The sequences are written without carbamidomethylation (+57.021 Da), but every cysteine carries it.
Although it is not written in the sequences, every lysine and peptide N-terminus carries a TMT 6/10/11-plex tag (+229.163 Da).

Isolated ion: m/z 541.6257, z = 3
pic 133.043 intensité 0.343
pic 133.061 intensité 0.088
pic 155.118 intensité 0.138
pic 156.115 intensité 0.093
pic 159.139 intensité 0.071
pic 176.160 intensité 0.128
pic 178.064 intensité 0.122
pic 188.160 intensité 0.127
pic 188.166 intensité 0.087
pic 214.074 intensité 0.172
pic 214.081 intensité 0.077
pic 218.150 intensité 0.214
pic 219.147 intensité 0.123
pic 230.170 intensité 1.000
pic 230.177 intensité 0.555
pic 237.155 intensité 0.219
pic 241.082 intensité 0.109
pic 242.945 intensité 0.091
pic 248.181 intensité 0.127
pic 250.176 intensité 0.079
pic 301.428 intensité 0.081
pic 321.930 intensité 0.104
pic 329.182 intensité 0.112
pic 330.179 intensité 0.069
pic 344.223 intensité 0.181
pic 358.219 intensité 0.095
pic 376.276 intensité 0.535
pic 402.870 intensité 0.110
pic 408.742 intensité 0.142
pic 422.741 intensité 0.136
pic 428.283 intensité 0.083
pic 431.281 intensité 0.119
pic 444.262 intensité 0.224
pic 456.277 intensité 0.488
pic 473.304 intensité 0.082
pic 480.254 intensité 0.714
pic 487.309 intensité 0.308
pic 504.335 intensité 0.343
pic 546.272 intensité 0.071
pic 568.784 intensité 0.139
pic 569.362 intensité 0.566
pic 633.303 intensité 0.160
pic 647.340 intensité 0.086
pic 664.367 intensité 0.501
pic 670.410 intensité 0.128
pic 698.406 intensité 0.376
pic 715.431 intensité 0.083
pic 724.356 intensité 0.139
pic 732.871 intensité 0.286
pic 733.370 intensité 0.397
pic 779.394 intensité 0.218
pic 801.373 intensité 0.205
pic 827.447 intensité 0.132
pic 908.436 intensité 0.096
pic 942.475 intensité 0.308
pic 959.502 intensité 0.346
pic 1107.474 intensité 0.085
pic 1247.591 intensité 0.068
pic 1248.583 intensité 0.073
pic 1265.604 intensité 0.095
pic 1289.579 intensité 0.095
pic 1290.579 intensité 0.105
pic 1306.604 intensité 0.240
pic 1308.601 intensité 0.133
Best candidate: SRIEEDCQK, 0.99
Modified residues: only the fixed ones; Formula: C61[13C]8H117N17[15N]2O23S; Calculated mass: 1621.8500 Da; Matched intensity: 54%; Cleavages seen: 6 of 8; Organism: Mus musculus; Residues the ladder does not order: S1-R2, I3-E4
Annotated peaks: y1 +K = 376.276, y2 +Q = 504.335, y3 +C = 664.367, y4 +D = 779.394, y5 +E = 908.436, b2 +SR = 473.304, b2²⁺ = 237.155, b4 +IE = 715.431, b4²⁺ = 358.219, b5²⁺ +E = 422.741, b6 +D = 959.502, b6²⁺ = 480.254, b8 +CQ = 1247.591, y2-NH3 = 487.309, y3-NH3 = 647.340, b2-NH3 = 456.277, b3-NH3 = 569.362, b4-NH3 = 698.406, b5-NH3 = 827.447, b6-NH3 = 942.475, imm C(cam) = 133.043, whole tag = 230.170

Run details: Species: Mus musculus. Recorded for this sample: run type: fraction series; material: hippocampus; time: 12 months of age; extract: RIPA-insoluble fraction (8 M urea, 2% SDS); tmt mix: wild type and N40K transgenic; fraction: 29. Cleavage enzyme: trypsin. Instrument: Q Exactive HF (fragmentation by HCD).